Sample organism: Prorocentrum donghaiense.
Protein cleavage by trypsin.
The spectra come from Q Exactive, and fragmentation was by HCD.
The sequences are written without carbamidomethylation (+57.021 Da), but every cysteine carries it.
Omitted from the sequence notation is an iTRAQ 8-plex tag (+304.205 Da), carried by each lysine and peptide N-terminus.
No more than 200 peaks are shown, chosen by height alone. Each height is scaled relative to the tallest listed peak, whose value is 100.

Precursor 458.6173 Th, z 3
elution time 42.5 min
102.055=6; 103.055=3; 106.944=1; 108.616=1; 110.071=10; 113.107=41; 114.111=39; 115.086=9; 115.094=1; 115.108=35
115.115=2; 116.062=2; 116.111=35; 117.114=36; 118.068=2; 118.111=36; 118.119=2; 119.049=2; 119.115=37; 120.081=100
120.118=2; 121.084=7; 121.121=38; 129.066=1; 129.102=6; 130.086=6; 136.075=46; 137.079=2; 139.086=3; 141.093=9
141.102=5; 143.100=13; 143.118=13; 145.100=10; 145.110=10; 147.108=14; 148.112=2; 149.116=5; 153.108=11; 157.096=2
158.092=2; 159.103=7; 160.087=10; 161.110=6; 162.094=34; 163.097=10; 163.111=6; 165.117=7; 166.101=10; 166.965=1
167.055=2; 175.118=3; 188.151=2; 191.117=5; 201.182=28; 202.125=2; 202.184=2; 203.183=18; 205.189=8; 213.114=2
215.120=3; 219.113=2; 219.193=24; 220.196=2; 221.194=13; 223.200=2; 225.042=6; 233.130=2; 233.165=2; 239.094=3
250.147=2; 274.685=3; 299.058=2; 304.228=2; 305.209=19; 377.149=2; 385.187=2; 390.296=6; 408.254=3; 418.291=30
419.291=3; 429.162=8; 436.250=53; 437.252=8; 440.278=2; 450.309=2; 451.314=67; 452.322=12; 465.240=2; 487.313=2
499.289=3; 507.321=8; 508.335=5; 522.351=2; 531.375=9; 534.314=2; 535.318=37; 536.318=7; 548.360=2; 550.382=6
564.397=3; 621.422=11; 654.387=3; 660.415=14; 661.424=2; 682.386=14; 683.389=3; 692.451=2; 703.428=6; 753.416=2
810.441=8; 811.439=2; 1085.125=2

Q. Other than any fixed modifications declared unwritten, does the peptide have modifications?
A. None to report.

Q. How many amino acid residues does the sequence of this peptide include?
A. Residue count: 7.

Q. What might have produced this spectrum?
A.
1) MVFAGIK 0.99

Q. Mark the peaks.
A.
- 451.31: y1+
- 564.40: y2+
- 621.42: y3+
- 692.45: y4+
- 436.25: b1+
- 535.32: b2+
- 682.39: b3+
- 753.42: b4+
- 810.44: b5+
- 408.25: a1+
- 507.32: a2+
- 654.39: a3+
- 305.21: whole tag
- 113.11: reporter ion
- 114.11: reporter ion
- 115.11: reporter ion
- 115.12: reporter ion
- 116.11: reporter ion
- 117.11: reporter ion
- 118.11: reporter ion
- 118.12: reporter ion
- 119.12: reporter ion
- 120.12: reporter ion
- 121.12: reporter ion
- 437.25: b1+ 13C
- 536.32: b2+ 13C
- 683.39: b3+ 13C
- 811.44: b5+ 13C

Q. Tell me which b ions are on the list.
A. b1, b2, b3, b4 and b5.

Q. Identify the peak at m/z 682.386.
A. That's b3+ at m/z 682.386, in other words the first 3 residues (MVF), charge 1+.

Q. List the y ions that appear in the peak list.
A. y1, y2, y3 and y4.

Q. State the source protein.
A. Cytochrome c domain-containing protein (PCOR1329_LOCUS83204, A0ABN9Y7E7, Prorocentrum cordatum), residues 936 to 942 (shared; other genes: 3).